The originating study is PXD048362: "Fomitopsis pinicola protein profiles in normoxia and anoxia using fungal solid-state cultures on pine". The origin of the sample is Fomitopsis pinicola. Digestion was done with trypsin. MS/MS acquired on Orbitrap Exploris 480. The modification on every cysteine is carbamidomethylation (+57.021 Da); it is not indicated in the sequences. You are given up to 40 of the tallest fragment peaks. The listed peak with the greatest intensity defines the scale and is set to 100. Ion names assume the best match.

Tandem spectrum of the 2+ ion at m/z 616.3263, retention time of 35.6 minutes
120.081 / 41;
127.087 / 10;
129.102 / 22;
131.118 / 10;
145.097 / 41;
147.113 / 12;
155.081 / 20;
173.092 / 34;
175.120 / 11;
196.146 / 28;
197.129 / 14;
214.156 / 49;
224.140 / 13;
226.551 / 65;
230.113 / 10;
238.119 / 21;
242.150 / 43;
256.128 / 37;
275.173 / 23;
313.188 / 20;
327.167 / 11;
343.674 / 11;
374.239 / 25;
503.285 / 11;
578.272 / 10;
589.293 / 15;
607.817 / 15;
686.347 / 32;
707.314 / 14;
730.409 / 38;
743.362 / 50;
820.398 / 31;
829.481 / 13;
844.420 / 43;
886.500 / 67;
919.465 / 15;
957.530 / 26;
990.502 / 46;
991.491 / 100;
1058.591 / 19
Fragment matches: 214.16: a2, 990.50: y9, 242.15: b2, 820.40: y7, 313.19: b3, 607.82: precursor-NH3 2+, 919.47: y8, 707.31: y6, 224.14: b2-H2O, 175.12: y1, 578.27: y5
ID: IQAVIESGVCR [99%]
Modified residues: only the fixed ones
Formula: C51H90N16O17S
Monoisotopic mass: 1230.6391 Da
Cleavages seen: 6 of 10
Stretches of unproven order: I1-Q2, S7-C10
Further peaks fit a co-eluting peptide: ATTAGVNLEVGAK, 2+, precursor 615.84. Ions: 147.11: y1, 173.09: b2, 275.17: y3, 374.24: y4, 503.29: y5, 730.41: y7, 829.48: y8, 886.50: y9, 1058.59: y11